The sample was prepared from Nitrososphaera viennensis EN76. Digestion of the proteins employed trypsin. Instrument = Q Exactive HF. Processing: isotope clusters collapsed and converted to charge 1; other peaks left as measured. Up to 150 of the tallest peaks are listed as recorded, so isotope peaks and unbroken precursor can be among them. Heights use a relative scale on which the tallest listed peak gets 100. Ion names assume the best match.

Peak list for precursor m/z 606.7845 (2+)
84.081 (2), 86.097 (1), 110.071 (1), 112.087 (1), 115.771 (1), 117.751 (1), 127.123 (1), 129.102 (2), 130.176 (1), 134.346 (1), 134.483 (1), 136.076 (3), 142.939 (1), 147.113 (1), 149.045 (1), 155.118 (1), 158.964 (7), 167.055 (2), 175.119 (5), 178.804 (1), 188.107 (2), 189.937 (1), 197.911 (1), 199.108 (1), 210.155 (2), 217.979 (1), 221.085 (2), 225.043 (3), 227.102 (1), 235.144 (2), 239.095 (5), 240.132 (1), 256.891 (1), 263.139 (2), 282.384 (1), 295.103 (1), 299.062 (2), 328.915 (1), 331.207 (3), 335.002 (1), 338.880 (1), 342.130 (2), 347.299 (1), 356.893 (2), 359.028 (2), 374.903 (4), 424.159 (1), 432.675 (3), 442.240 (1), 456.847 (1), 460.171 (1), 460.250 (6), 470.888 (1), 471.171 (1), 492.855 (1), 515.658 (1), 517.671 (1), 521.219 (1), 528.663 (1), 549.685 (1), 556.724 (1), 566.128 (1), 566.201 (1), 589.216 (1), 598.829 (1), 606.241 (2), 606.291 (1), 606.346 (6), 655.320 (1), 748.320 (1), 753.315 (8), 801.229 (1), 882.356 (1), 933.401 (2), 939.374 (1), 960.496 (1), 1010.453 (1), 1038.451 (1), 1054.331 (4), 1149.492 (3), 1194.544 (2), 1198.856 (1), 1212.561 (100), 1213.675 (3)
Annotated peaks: 175.12 = y(1) +R | 331.21 = y(3) +GV | 460.25 = y(4) +E | 263.14 = b(2) +YV | 753.32 = b(7) | 882.36 = b(8) +E | 939.37 = b(9) +G | 1038.45 = b(10) +V | 442.24 = y(4)-H2O | 748.32 = y(7)-NH3 | 933.40 = y(9)-NH3 | 235.14 = a(2) | 1010.45 = a(10) | 1212.56 = p | 112.09 = immonium R-NH3 | 136.08 = immonium Y
Sequence: YVANPADEGVR with a sodium ion in place of a proton (+21.982 Da) (unlocalised), tentative
Measured neutral mass: 1211.554 Da